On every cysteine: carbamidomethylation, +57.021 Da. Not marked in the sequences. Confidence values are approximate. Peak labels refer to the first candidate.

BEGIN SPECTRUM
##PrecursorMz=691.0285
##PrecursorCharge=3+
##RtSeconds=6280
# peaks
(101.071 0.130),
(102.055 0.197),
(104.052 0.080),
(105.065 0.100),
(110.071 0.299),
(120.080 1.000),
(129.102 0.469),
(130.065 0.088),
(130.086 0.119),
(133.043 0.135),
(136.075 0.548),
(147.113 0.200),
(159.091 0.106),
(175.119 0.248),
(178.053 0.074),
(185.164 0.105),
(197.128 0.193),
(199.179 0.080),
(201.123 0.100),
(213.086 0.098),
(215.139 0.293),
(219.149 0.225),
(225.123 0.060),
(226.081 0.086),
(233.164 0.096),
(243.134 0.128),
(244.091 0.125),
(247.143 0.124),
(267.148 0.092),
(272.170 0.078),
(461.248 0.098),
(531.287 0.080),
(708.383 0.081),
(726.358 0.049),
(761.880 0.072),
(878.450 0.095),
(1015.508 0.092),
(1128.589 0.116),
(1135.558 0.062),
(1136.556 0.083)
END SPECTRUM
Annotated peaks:
175.12	y1 +R
531.29	y4 +ENL
1015.51	y8
1128.59	y9 +L
243.13	b2 +EL
225.12	b2-H2O
761.88	b13-H2O²⁺
102.06	a1
215.14	a2
101.07	imm. Q
Best candidate: ELENEVTKLNQELENLR
ID confidence: 0.90
Other candidates: none found
Elemental formula: C87H147N25O33; Error: +2.1 ppm; From protein: Bone marrow stromal antigen 2 (Bst2, Q8R2Q8); Protein's organism: Mus musculus; Observed mass: 2070.064 Da

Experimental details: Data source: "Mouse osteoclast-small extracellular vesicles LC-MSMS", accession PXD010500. Material from Mus musculus was analysed. Proteomic profiling of small extracellular vesicles secreted by maturing osteoclasts differentiated from the mouse RAW264.7 cell line with RANKL and M-CSF. A single run of the vesicle fraction was analyzed to catalogue vesicle proteins. Sample details: strain: RAW264.7; material: small extracellular vesicles from maturing osteoclasts; treatment: RANKL 100 ng/mL and M-CSF 10 ng/mL; medium: alpha-MEM with 10% FBS; extract: 100,000 g pellet, tryptic digest. For digestion, trypsin was used. The mass spectrometer used for acquisition was Q Exactive.